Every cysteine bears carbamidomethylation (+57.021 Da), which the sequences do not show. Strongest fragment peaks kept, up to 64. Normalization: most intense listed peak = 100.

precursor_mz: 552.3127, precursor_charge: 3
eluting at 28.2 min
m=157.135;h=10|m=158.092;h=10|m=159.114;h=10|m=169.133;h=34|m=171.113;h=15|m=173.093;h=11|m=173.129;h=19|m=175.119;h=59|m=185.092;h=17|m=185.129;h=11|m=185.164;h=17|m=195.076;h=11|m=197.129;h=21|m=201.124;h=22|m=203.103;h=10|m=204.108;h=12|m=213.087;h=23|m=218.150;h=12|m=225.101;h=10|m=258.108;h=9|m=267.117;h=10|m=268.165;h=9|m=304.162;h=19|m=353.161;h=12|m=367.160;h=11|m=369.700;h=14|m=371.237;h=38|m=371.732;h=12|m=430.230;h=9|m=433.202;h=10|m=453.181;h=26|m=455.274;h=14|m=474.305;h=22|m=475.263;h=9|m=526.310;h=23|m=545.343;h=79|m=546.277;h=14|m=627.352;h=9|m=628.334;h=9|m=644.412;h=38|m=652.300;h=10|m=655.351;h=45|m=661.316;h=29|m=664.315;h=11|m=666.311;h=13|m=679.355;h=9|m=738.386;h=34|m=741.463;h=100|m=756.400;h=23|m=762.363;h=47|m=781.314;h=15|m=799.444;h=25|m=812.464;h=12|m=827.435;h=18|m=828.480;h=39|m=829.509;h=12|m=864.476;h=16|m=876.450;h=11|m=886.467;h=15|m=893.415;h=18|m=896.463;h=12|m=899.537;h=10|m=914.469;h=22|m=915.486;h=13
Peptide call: RQGLAETASPVAVSLR
How sure: secure, 99%
Modifications: none | Elemental formula: C70H123N23O23 | Calculated monoisotopic mass: 1653.9162 Da | Mass error: +0.0 ppm | Bond coverage: 10 of 15 | Organism: Homo sapiens | Observed mass: 1653.916 Da | Residues whose order the peaks leave open: R1-L4, V13-L15
Ion assignments:
m=157.135;h=10 <internal LA-CO>|m=158.092;h=10 <y1-NH3>|m=159.114;h=10 <?>|m=169.133;h=34 <internal PV-CO>|m=171.113;h=15 <internal GL>|m=173.093;h=11 <internal TA>|m=173.129;h=19 <internal SL-CO>|m=175.119;h=59 <y1>|m=185.092;h=17 <internal SP>|m=185.129;h=11 <internal LA>|m=185.164;h=17 <?>|m=195.076;h=11 <?>|m=197.129;h=21 <internal PV>|m=201.124;h=22 <internal SL>|m=203.103;h=10 <?>|m=204.108;h=12 <?>|m=213.087;h=23 <?>|m=218.150;h=12 <?>|m=225.101;h=10 <?>|m=258.108;h=9 <?>|m=267.117;h=10 <?>|m=268.165;h=9 <internal PVA>|m=304.162;h=19 <?>|m=353.161;h=12 <?>|m=367.160;h=11 <?>|m=369.700;h=14 <b7-H2O++>|m=371.237;h=38 <y7++>|m=371.732;h=12 <?>|m=430.230;h=9 <?>|m=433.202;h=10 <?>|m=453.181;h=26 <?>|m=455.274;h=14 <b4>|m=474.305;h=22 <y4>|m=475.263;h=9 <?>|m=526.310;h=23 <b5>|m=545.343;h=79 <y5>|m=546.277;h=14 <?>|m=627.352;h=9 <?>|m=628.334;h=9 <?>|m=644.412;h=38 <y6>|m=652.300;h=10 <?>|m=655.351;h=45 <b6>|m=661.316;h=29 <?>|m=664.315;h=11 <?>|m=666.311;h=13 <?>|m=679.355;h=9 <?>|m=738.386;h=34 <b7-H2O>|m=741.463;h=100 <y7>|m=756.400;h=23 <b7>|m=762.363;h=47 <?>|m=781.314;h=15 <?>|m=799.444;h=25 <a8>|m=812.464;h=12 <?>|m=827.435;h=18 <b8>|m=828.480;h=39 <?>|m=829.509;h=12 <?>|m=864.476;h=16 <?>|m=876.450;h=11 <?>|m=886.467;h=15 <?>|m=893.415;h=18 <?>|m=896.463;h=12 <b9-H2O>|m=899.537;h=10 <y9>|m=914.469;h=22 <b9>|m=915.486;h=13 <?>

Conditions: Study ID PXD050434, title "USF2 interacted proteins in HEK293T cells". Sample organism: Homo sapiens. Sample conditions: strain: HEK293T; material: cells; genotype: overexpression of GFP-USF2; treatment: GFP-Trap pull-down (bait GFP-USF2); extract: GFP-Trap eluate. The protease here was trypsin. For these measurements the instrument was Orbitrap Exploris 240 and fragmentation was done by HCD.